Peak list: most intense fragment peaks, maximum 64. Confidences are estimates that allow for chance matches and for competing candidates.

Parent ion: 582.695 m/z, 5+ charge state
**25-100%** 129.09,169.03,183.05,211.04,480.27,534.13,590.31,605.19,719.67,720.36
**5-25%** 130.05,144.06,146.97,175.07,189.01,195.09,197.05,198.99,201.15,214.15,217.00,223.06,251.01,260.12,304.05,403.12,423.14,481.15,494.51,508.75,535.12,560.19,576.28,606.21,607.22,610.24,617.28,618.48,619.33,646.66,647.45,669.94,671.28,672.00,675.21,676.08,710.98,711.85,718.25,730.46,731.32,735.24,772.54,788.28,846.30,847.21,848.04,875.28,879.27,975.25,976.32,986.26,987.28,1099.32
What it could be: {"DTQLHLDDAIRGQDDLKEQLAMVER": "99%"}
PTMs: none; Calculated mass: 2908.4349 Da; Matched intensity: 24%; Bond coverage: 11 of 24; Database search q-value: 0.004; From protein: Myosin-4 (MYH4, Q9Y623); Protein positions: 1656-1680; Organism: Homo sapiens; Neutral mass: 2908.439 Da; Stretches of unproven order: D1-T2, Q3-G12, Q13-D15, L16-K17
Annotated peaks:
175.07: y1
189.01: a2
198.99: b2-H2O
217.00: b2
304.05: y2
403.12: y3
534.13: y4
535.12: y4+i
605.19: y5
606.21: y5+i
718.25: y6
788.28: y13²⁺
846.30: y7
847.21: b15²⁺
975.25: y8
976.32: y8+i

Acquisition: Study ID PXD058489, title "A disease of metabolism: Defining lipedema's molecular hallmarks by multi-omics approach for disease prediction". The sample material stems from Homo sapiens. Conditions of this sample: run type: fraction series; material: subcutaneous adipose tissue; fraction: gel slice 1. The sample was digested using trypsin. Acquired on Orbitrap Fusion Lumos. Expect fragment mass errors of up to 0.5 m/z.